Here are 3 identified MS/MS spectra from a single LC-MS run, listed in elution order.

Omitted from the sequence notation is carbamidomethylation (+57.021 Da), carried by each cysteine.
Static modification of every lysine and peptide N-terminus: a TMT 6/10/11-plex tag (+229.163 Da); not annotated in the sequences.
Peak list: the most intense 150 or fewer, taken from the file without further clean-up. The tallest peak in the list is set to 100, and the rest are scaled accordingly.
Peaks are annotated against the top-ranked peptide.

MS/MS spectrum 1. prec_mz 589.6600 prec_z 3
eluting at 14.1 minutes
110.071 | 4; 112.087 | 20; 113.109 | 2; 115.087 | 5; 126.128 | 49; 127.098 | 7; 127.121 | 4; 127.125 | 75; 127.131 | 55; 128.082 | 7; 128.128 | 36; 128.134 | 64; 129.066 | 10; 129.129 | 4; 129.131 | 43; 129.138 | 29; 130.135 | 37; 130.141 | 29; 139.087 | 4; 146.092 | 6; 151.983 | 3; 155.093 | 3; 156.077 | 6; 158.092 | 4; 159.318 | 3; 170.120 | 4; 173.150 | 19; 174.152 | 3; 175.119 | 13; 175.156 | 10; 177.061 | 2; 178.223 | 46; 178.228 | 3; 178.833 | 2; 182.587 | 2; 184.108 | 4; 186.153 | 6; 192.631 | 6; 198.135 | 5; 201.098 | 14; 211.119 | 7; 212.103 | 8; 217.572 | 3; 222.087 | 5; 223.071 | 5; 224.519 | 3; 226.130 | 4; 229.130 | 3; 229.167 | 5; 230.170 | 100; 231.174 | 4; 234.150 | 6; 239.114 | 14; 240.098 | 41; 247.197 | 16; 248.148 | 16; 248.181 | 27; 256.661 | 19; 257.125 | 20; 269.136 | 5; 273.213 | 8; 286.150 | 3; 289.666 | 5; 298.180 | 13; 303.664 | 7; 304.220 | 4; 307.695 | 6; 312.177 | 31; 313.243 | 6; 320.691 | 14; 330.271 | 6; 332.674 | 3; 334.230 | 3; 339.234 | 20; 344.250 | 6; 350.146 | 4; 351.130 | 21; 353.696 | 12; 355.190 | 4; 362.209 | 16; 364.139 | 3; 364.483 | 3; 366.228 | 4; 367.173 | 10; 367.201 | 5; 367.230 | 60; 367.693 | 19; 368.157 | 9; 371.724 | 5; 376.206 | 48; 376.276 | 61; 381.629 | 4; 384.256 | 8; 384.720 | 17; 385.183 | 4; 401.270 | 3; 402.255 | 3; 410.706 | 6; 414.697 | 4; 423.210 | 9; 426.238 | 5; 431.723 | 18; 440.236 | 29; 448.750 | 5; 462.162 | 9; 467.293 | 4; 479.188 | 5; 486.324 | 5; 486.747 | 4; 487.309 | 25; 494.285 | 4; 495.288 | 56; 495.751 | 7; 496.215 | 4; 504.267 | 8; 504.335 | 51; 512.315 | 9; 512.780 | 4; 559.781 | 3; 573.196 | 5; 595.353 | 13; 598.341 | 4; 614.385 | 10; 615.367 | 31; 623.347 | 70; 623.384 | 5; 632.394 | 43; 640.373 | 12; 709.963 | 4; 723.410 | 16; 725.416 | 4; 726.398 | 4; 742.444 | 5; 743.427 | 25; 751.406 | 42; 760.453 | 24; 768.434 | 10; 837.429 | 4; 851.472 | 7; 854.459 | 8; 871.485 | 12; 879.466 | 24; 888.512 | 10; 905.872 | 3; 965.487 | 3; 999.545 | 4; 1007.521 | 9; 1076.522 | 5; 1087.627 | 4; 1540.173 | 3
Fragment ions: [(376.276, "y1"), (504.335, "y2"), (632.394, "y3"), (760.453, "y4"), (888.512, "y5"), (367.230, "b1"), (495.288, "b2"), (248.148, "b2^2"), (623.347, "b3"), (312.177, "b3^2"), (751.406, "b4"), (376.206, "b4^2"), (879.466, "b5"), (440.236, "b5^2"), (1007.521, "b6"), (504.267, "b6^2"), (486.324, "y2-H2O"), (487.309, "y2-NH3"), (614.385, "y3-H2O"), (615.367, "y3-NH3"), (742.444, "y4-H2O"), (743.427, "y4-NH3"), (871.485, "y5-NH3"), (999.545, "y6-NH3"), (303.664, "b3-NH3^2"), (367.201, "b4-H2O^2"), (367.693, "b4-NH3^2"), (431.723, "b5-NH3^2"), (495.751, "b6-NH3^2"), (559.781, "b7-NH3^2"), (339.234, "a1"), (467.293, "a2"), (595.353, "a3"), (723.410, "a4"), (851.472, "a5"), (229.130, "int QQ-CO"), (257.125, "int QQ"), (385.183, "int QQQ"), (110.071, "Imm-H"), (230.170, "intact tag"), (126.128, "tag reporter"), (127.121, "tag reporter"), (127.125, "tag reporter"), (127.131, "tag reporter"), (128.128, "tag reporter"), (128.134, "tag reporter"), (129.129, "tag reporter"), (129.131, "tag reporter"), (129.138, "tag reporter"), (130.135, "tag reporter"), (130.141, "tag reporter"), (231.174, "intact tag iso1")]
Putative peptide: HQQQQQQQQK (prob. 0.99)

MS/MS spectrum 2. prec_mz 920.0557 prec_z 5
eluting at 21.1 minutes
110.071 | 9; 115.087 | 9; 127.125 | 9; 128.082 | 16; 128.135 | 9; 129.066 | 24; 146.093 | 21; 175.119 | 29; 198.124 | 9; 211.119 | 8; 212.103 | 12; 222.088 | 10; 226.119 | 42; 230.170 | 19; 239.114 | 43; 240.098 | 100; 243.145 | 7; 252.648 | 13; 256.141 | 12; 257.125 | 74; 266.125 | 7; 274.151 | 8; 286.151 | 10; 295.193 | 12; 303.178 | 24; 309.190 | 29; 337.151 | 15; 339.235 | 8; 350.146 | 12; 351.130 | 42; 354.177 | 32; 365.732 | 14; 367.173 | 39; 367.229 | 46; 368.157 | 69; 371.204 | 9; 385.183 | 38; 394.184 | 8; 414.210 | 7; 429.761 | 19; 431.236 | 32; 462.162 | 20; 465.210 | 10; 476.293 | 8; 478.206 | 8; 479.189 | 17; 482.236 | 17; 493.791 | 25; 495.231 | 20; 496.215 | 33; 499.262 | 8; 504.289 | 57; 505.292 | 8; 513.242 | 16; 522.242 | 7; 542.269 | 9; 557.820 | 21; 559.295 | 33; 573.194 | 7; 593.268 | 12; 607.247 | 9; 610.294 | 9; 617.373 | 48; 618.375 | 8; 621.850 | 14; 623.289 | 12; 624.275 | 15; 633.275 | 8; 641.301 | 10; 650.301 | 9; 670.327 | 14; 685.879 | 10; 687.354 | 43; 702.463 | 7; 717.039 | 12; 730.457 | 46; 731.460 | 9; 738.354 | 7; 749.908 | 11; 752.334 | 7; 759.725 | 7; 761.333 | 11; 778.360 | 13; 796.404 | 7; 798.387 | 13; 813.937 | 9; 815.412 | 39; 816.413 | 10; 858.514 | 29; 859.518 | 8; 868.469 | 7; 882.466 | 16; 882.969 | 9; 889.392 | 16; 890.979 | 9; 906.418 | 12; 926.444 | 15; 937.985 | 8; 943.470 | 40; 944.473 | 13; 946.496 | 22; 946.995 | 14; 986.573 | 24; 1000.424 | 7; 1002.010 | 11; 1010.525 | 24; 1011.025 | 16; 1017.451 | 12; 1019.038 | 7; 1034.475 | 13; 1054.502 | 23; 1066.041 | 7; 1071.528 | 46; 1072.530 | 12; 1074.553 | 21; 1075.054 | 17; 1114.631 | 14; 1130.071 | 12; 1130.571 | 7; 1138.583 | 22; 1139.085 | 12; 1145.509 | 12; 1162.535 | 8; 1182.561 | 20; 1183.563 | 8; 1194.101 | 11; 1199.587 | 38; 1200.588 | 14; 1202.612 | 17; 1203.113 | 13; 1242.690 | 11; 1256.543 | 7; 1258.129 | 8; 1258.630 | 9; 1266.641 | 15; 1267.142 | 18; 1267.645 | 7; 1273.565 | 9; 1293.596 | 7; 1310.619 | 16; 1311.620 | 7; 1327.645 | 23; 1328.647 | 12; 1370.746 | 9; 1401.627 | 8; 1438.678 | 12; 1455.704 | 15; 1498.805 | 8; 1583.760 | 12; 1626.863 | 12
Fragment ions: [(175.119, "y1"), (303.178, "y2"), (431.236, "y3"), (559.295, "y4"), (687.354, "y5"), (815.412, "y6"), (943.470, "y7"), (1071.528, "y8"), (367.229, "b1"), (1626.863, "b11"), (813.937, "b11^2"), (286.151, "y2-NH3"), (414.210, "y3-NH3"), (542.269, "y4-NH3"), (670.327, "y5-NH3"), (798.387, "y6-NH3"), (926.444, "y7-NH3"), (1054.502, "y8-NH3"), (339.235, "a1"), (354.177, "int QQP"), (385.183, "int QQQ"), (394.184, "int QQH"), (482.236, "int QQQP"), (513.242, "int QQQQ"), (522.242, "int QQQH"), (610.294, "int PQQQQ"), (738.354, "int PQQQQQ"), (110.071, "Imm-H"), (230.170, "intact tag"), (127.125, "tag reporter"), (128.135, "tag reporter"), (816.413, "y6 iso1"), (944.473, "y7 iso1"), (1072.530, "y8 iso1")]
Putative peptide: HLLQQQQQQQHQQQQQQQPQQQQQQHQQQQQQQR (prob. 0.90)

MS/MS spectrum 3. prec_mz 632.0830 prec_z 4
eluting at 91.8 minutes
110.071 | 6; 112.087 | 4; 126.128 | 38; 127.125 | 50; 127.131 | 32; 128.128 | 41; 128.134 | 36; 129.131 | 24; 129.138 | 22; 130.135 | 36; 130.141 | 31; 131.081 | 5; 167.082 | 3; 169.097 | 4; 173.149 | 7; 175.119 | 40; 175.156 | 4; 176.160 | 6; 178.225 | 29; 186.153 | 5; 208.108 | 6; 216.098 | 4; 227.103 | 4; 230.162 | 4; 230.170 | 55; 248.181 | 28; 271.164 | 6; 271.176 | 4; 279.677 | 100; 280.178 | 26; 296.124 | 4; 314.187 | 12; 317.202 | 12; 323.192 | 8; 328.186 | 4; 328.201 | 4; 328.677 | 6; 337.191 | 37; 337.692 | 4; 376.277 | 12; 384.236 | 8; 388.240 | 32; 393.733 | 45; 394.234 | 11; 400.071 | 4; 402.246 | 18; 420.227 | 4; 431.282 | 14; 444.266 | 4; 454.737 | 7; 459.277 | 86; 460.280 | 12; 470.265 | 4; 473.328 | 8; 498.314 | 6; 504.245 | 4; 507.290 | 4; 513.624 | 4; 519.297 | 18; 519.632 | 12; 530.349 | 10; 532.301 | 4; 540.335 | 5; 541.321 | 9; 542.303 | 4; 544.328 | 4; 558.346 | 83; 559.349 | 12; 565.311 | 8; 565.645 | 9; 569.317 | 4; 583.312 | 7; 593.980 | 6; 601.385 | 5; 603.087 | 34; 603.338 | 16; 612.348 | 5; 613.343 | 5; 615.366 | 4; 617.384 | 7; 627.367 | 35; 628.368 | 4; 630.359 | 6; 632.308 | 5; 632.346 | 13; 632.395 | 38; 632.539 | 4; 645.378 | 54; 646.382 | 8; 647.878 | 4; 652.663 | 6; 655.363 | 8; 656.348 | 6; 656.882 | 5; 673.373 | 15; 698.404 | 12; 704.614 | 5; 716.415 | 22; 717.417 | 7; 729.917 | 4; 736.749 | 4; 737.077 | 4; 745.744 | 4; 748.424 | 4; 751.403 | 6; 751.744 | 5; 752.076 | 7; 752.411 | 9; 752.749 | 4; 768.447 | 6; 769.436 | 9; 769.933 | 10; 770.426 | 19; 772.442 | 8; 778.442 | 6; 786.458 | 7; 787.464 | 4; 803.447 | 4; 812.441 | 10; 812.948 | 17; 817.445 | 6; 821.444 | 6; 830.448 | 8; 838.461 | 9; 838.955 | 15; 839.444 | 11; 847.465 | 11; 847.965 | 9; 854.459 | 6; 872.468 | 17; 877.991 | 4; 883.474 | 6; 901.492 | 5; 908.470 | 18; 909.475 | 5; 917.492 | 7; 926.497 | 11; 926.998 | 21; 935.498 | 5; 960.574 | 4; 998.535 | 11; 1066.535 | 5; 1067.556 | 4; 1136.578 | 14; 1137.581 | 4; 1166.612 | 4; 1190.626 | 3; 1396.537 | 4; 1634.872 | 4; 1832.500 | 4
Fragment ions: [(175.119, "y1"), (279.677, "y5^2"), (673.373, "y6"), (337.191, "y6^2"), (786.458, "y7"), (393.733, "y7^2"), (901.492, "y8"), (729.917, "y11^2"), (778.442, "y12^2"), (519.297, "y12^3"), (317.202, "b1"), (388.240, "b2"), (459.277, "b3"), (558.346, "b4"), (645.378, "b5"), (716.415, "b6"), (803.447, "b7"), (541.321, "y5-NH3"), (271.164, "y5-NH3^2"), (656.348, "y6-NH3"), (328.677, "y6-NH3^2"), (769.436, "y7-NH3"), (883.474, "y8-H2O"), (656.882, "y10-NH3^2"), (812.948, "y13-H3PO4^2"), (540.335, "b4-H2O"), (627.367, "b5-H2O"), (698.404, "b6-H2O"), (872.468, "b8-H3PO4"), (821.444, "b13-H3PO4^2"), (877.991, "b14-H3PO4^2"), (935.498, "b15-H3PO4^2"), (431.282, "a3"), (530.349, "a4"), (617.384, "a5"), (227.103, "int PE"), (384.236, "int GGLR"), (544.328, "int AKD"), (770.426, "int PEAKD"), (112.087, "Imm-R-NH3"), (230.170, "intact tag"), (126.128, "tag reporter"), (127.125, "tag reporter"), (127.131, "tag reporter"), (128.128, "tag reporter"), (128.134, "tag reporter"), (129.131, "tag reporter"), (129.138, "tag reporter"), (130.135, "tag reporter"), (130.141, "tag reporter"), (280.178, "y5^2 iso1"), (337.692, "y6^2 iso1"), (394.234, "y7^2 iso1"), (460.280, "b3 iso1"), (519.632, "y12^3 iso1"), (559.349, "b4 iso1"), (628.368, "b5-H2O iso1"), (646.382, "b5 iso1"), (717.417, "b6 iso1"), (787.464, "y7 iso1")]
Putative peptide: SAAVSASS[+79.9663]PEAKDLN[+0.9840]GGLRR (prob. 0.90)

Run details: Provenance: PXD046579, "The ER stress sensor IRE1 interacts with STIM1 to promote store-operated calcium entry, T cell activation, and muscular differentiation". Sample organism: Mus musculus. Sample conditions: strain: mouse embryonic fibroblasts; material: cells; medium: 25 mM glucose medium; extract: Fe-NTA phosphopeptide enrichment; mixed genotypes: IRE1 knockout and IRE1 knockout with IRE1-HA re-expression. The enzyme used for digestion was trypsin. The fragmentation method was HCD, and the measurements were made on Orbitrap Fusion Lumos.